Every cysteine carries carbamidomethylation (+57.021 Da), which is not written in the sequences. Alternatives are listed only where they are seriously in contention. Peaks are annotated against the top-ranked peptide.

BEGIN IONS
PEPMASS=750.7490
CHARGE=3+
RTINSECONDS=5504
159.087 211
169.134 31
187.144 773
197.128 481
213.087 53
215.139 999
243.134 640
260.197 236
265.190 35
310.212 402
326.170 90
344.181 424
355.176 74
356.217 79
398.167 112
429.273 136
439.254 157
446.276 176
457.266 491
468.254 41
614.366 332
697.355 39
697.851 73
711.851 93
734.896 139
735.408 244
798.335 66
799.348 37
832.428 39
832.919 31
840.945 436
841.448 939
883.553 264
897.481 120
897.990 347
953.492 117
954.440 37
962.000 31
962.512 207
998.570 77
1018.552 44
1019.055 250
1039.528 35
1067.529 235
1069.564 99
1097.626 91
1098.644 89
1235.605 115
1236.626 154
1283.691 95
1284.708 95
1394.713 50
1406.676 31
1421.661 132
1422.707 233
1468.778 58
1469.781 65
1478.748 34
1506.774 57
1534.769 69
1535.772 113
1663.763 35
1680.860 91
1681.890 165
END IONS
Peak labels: y2 +IK = 260.20 | y3 +W = 446.28 | y5 +PA = 614.37 | y7 +RL = 883.55 | y8 +D = 998.57 | y9 +V = 1097.63 | y12 +GQW = 1468.78 | y12^2 = 734.90 | y14 +PD = 1680.86 | y14^2 = 840.95 | y15^2 +L = 897.48 | y16^2 +E = 962.00 | y17^2 +L = 1018.55 | b2 +IT = 215.14 | b4 +LE = 457.27 | y14-NH3^2 = 832.43 | y16-NH3^2 = 953.49 | b2-H2O = 197.13 | b3-H2O = 310.21 | b4-H2O = 439.25 | b13-NH3 = 1506.77 | a2 = 187.14 | a4 = 429.27 | internal PD = 213.09 | internal LE = 243.13 | internal LPD = 326.17 | internal TLE = 344.18 | internal PAW = 355.18 | internal LEL = 356.22 | internal PDGQ = 398.17 | y12 M+1 = 1469.78
Proposed peptides:
#1 ITLELPDGQWVDRLPAWIK | confident, 99%
Modified residues: none | Monoisotopic mass: 2249.2208 Da | Precursor error: +1.9 ppm | Bond coverage: 11 of 18 | Protein match: 1,4-alpha-glucan-branching enzyme (SMACR_04163, A0A8S8ZS78) | Species: Sordaria macrospora | Neutral mass: 2249.225 Da | Order not fixed by the main ion series: I1-T2, P6-D7, G8-W10, R13-L14, P15-A16, I18-K19

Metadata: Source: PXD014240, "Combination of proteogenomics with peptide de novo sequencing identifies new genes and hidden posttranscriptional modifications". Sample organism: Sordaria macrospora. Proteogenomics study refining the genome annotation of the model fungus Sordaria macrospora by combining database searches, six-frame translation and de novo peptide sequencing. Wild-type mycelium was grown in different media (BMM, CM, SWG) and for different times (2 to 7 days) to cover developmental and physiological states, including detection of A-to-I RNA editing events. Experimental condition: strain: R19027 (wild type); genotype: wild type; genome: PRJNA391581; material: mycelium; time: 7 days; medium: BMM liquid medium; method: trypsin digestion, pH 8. The proteins underwent trypsin digestion.